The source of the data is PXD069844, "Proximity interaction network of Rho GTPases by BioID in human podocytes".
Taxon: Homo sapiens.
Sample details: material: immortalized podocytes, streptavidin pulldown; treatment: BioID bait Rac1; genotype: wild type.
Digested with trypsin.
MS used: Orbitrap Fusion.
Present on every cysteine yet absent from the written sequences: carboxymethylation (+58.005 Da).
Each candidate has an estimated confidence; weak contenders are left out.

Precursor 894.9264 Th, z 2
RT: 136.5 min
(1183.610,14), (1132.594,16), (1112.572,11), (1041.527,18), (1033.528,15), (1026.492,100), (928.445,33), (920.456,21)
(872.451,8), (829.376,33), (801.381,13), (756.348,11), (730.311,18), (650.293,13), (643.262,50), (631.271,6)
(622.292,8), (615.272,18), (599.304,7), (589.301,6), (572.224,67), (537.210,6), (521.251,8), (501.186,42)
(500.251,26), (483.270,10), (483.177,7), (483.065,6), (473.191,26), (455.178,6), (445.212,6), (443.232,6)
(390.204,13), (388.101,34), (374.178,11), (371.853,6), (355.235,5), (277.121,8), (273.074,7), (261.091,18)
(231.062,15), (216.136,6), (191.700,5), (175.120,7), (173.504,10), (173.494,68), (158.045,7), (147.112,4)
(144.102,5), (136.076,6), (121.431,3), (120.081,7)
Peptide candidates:
* CVIFEIPGAPDDEAVR [confident, 99%]
Mods: only the fixed ones | Theoretical neutral mass: 1787.8400 Da | Intensity explained: 23% | Bond coverage: 8 of 15 | Protein: Splicing factor 45 (RBM17, Q96I25) | Species: Homo sapiens | Measured neutral mass: 1787.838 Da
Fragment matches: 1026.49: y10 | 261.09: b2 | 650.29: b5 | 390.20: internal-IFE | 801.38: y7 | 374.18: b3 | 622.29: a5 | 521.25: b4 | 120.08: imm. F | 175.12: y1 | 589.30: y5